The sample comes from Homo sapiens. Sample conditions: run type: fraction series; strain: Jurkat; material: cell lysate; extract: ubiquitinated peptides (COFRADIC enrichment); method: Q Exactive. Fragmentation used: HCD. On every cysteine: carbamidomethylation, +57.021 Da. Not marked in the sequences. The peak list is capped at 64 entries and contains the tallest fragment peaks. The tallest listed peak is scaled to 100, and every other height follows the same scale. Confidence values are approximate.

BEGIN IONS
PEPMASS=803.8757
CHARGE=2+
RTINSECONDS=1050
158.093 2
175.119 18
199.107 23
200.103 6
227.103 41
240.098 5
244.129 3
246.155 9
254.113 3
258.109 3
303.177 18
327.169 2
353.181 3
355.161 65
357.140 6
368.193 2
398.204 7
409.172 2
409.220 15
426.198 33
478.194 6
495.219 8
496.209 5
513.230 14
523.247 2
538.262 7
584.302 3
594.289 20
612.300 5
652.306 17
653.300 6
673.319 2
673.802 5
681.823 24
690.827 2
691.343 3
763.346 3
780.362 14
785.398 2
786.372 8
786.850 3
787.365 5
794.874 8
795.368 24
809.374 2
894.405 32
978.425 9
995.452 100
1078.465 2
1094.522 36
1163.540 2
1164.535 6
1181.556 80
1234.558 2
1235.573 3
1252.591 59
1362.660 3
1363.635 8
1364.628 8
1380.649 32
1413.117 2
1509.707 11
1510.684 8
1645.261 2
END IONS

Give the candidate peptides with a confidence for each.
PEQASVTNQNEYAR (very high, 99%)

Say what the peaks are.
158.093 → y1-NH3
175.119 → y1
199.107 → a2
200.103 → QA internal
227.103 → b2
240.098 → EQ-H2O internal
246.155 → y2
258.109 → EQ internal
327.169 → a3
355.161 → b3
398.204 → a4
409.172 → b4-NH3
409.220 → y3
426.198 → b4
478.194 → NEYA internal
495.219 → b5-H2O
496.209 → b5-NH3
513.230 → b5
538.262 → y4
584.302 → a6
594.289 → b6-H2O
612.300 → b6
652.306 → y5
681.823 → y12-H2O 2+
690.827 → y12 2+
780.362 → y6
794.874 → prec-H2O 2+
795.368 → prec-NH3 2+
809.374 → b8-H2O
894.405 → y7
978.425 → y8-NH3
995.452 → y8
1094.522 → y9
1163.540 → y10-H2O
1164.535 → y10-NH3
1181.556 → y10
1235.573 → y11-NH3
1252.591 → y11
1363.635 → y12-NH3
1364.628 → y12-NH3 isotope
1380.649 → y12

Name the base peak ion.
m/z 995.452 is y8: the last 8 residues (TNQNEYAR), charge 1+.

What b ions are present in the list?
b2, b3, b4, b5 and b6.